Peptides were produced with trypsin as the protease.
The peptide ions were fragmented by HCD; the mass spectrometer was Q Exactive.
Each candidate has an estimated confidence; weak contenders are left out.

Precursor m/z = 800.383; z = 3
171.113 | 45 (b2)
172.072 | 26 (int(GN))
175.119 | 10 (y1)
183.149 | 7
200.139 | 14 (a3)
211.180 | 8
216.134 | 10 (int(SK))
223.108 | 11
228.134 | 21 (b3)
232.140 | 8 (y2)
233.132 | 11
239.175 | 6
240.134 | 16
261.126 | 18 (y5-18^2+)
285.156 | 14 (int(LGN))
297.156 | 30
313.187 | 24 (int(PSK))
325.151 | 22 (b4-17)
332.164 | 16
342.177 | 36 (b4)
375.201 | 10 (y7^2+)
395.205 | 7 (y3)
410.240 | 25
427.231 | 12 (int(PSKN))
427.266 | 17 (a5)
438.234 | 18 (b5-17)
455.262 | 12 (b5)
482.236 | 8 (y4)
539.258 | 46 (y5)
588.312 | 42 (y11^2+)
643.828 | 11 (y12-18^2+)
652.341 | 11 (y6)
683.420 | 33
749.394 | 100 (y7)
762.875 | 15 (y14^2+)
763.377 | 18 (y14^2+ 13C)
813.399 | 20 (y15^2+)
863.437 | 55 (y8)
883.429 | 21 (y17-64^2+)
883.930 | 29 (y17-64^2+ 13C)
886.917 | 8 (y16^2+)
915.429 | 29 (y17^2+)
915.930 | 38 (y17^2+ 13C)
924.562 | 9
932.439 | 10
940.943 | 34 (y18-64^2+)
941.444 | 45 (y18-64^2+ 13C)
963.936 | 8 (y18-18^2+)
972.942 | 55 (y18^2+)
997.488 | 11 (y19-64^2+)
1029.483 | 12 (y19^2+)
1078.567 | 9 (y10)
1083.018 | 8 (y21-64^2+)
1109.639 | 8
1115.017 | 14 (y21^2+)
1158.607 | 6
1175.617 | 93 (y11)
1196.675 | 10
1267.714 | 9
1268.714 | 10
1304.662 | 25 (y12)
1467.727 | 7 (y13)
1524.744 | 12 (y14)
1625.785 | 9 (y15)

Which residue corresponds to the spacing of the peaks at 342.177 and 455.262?
Between the peaks lies a gap of 113.085, matching leucine or isoleucine (L/I), for which the residue mass is 113.084.

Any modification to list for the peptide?
Yes, the peptide is modified: oxidation on M8.

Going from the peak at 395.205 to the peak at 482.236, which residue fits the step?
Gap: 87.031 | Match: serine (S) | Residue mass: 87.032

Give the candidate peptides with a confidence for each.
  GLGNIDGM[+15.9949]TGYEPSKNPLGSYGR | 99%

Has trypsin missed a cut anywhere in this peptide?
1 (after K15).

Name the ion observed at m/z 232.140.
m/z 232.140 is due to y2, that is, the last 2 residues (GR), charge 1+.

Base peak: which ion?
m/z 749.394, ion y7, the last 7 residues (PLGSYGR), charge 1+.